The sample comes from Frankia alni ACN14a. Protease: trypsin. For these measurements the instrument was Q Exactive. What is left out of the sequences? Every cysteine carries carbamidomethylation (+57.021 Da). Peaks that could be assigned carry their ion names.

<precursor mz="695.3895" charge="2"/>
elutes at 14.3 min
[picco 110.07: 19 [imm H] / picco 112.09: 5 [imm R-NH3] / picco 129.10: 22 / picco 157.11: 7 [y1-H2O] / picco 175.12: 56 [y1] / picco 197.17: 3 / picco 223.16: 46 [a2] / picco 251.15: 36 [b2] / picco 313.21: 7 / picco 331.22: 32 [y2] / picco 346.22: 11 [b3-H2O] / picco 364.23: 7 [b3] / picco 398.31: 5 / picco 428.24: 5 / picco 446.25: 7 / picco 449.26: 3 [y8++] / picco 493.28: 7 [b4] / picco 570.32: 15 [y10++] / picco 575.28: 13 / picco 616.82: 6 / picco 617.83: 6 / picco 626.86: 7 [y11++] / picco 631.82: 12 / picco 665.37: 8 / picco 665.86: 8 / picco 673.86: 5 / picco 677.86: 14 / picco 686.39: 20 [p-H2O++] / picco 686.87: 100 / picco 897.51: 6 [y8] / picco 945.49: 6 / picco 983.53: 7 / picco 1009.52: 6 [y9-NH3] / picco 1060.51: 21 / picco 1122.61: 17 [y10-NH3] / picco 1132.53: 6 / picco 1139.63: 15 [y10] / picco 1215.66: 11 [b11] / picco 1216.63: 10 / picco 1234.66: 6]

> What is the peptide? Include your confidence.
HIIESAHASLRR [99%]

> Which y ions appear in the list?
y1, y2, y8, y10 and y11.

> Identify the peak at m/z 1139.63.
Assignment for m/z 1139.63: y10, i.e. the last 10 residues (IESAHASLRR), charge 1+.

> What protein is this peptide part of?
Potassium channel beta chain (FRAAL5130, Q0RFH3), residues 98 to 109.

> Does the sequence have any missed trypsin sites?
1 missed: after R11.